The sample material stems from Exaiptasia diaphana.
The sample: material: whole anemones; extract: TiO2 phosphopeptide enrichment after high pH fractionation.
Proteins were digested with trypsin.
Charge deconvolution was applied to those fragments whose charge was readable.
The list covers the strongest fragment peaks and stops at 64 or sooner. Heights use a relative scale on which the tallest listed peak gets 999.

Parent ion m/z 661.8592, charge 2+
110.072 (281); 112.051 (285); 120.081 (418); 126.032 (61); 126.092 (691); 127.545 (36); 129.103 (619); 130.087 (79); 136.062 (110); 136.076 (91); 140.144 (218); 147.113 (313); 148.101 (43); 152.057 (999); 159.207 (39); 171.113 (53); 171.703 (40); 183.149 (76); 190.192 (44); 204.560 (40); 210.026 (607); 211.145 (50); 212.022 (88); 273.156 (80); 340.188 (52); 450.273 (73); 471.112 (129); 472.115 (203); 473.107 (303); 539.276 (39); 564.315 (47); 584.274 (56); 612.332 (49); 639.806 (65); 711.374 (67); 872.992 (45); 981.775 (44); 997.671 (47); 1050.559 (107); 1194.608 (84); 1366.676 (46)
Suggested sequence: KGSPLEFNFGVK, 99%
Modifications: none | Molecular formula: C62H95N15O17 | Mass error: +0.6 ppm | Intensity explained: 29% | Backbone bonds with an ion: 7 of 11 | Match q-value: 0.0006 | Species: Exaiptasia diaphana | Order not shown by the fragments: G2-S3, P4-E6, F9-G10
Explained peaks:
110.072 (281) "unassigned"; 112.051 (285) "unassigned"; 120.081 (418) "immonium F"; 126.032 (61) "unassigned"; 126.092 (691) "unassigned"; 127.545 (36) "unassigned"; 129.103 (619) "y1-18"; 130.087 (79) "y1-17"; 136.062 (110) "unassigned"; 136.076 (91) "unassigned"; 140.144 (218) "unassigned"; 147.113 (313) "y1"; 148.101 (43) "unassigned"; 152.057 (999) "unassigned"; 159.207 (39) "unassigned"; 171.113 (53) "unassigned"; 171.703 (40) "unassigned"; 183.149 (76) "unassigned"; 190.192 (44) "unassigned"; 204.560 (40) "unassigned"; 210.026 (607) "unassigned"; 211.145 (50) "unassigned"; 212.022 (88) "unassigned"; 273.156 (80) "b3"; 340.188 (52) "unassigned"; 450.273 (73) "y4"; 471.112 (129) "unassigned"; 472.115 (203) "unassigned"; 473.107 (303) "unassigned"; 539.276 (39) "b10^2+"; 564.315 (47) "y5"; 584.274 (56) "unassigned"; 612.332 (49) "b6"; 639.806 (65) "unassigned"; 711.374 (67) "y6"; 872.992 (45) "unassigned"; 981.775 (44) "unassigned"; 997.671 (47) "unassigned"; 1050.559 (107) "y9"; 1194.608 (84) "y11"; 1366.676 (46) "unassigned"